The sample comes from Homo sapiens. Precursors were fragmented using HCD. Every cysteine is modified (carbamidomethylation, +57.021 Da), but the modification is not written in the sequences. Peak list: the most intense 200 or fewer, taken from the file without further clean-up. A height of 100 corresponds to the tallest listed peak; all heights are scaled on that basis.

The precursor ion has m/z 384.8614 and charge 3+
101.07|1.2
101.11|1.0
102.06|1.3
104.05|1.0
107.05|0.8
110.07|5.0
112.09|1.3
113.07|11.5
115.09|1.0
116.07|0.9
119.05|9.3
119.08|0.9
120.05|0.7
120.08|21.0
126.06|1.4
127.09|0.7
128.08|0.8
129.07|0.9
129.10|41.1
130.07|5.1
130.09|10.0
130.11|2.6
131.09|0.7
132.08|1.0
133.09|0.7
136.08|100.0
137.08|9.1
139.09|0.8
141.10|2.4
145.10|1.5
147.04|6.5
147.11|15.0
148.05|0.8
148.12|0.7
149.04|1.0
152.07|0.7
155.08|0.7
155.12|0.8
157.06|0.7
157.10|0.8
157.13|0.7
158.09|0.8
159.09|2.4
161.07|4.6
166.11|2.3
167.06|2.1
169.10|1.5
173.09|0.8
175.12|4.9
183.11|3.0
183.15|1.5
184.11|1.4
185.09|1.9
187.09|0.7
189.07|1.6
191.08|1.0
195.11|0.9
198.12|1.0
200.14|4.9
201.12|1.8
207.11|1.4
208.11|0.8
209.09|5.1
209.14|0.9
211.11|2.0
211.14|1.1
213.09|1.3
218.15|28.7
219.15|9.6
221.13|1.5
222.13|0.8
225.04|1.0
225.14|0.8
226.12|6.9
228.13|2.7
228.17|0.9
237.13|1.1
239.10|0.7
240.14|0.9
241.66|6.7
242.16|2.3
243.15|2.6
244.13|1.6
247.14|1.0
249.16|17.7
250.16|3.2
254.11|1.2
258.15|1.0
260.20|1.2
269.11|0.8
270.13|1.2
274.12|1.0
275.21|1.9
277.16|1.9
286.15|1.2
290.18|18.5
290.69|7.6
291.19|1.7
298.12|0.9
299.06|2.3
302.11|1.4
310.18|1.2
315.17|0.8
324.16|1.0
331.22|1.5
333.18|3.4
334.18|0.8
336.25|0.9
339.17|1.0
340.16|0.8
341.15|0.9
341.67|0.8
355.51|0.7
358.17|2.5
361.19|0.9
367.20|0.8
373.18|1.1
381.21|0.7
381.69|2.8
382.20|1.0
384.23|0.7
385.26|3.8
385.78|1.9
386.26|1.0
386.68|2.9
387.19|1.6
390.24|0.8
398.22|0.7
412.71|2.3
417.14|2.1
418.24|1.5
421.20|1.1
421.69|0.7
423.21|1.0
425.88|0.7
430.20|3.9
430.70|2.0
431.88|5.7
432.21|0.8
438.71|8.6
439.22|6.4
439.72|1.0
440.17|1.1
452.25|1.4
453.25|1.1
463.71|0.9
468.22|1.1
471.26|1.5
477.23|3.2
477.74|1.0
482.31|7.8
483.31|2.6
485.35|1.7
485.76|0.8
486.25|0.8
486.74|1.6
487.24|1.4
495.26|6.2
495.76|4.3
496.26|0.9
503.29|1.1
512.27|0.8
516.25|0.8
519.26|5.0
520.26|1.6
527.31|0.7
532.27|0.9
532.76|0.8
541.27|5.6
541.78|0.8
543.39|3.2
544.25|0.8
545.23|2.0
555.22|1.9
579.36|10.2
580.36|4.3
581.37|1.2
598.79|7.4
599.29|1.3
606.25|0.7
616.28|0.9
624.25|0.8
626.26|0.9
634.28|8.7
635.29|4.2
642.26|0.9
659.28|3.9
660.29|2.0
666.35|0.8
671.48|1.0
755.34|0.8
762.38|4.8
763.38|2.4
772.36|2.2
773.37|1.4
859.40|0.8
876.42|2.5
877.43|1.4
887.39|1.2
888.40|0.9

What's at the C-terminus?
Lysine, symbol K.

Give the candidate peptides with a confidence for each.
YLNKN[Deamidated]WDAK (99%)

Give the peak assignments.
imm K: 101.11
y1-H2O: 129.10
y1-NH3: 130.09
y1-H2O iso1: 130.11
y1-NH3 iso1: 131.09
imm Y: 136.08
imm Y iso1: 137.08
y1: 147.11
y1 iso1: 148.12
imm W: 159.09
y2-H2O: 200.14
y2-NH3: 201.12
y2: 218.15
int LN: 228.13
int NK: 243.15
int KN[Deamidated]: 244.13
a2: 249.16
a2 iso1: 250.16
int N[Deamidated]W-CO: 274.12
b2: 277.16
int N[Deamidated]W: 302.11
y3-H2O: 315.17
y3: 333.18
y3 iso1: 334.18
int NKN[Deamidated]: 358.17
y6-NH3++: 373.18
y6++: 381.69
y6++ iso1: 382.20
int N[Deamidated]WD: 417.14
y7-NH3++: 430.20
y7-NH3++ iso1: 430.70
y7++: 438.71
y7++ iso1: 439.22
y7++ iso2: 439.72
int LNKN[Deamidated]: 471.26
y8-H2O++: 486.25
y8-NH3++: 486.74
y8-NH3++ iso1: 487.24
y8++: 495.26
y8++ iso1: 495.76
y8++ iso2: 496.26
y4: 519.26
y4 iso1: 520.26
int NKN[Deamidated]W: 544.25
int KN[Deamidated]WD: 545.23
y5-H2O: 616.28
y5: 634.28
y5 iso1: 635.29
y6: 762.38
y6 iso1: 763.38
y7-NH3: 859.40
y7: 876.42
y7 iso1: 877.43

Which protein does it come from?
Prolyl hydroxylase EGLN3 (EGLN3, Q9H6Z9), residues 151 to 159.

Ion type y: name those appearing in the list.
y1, y2, y3, y4, y5, y6, y7 and y8.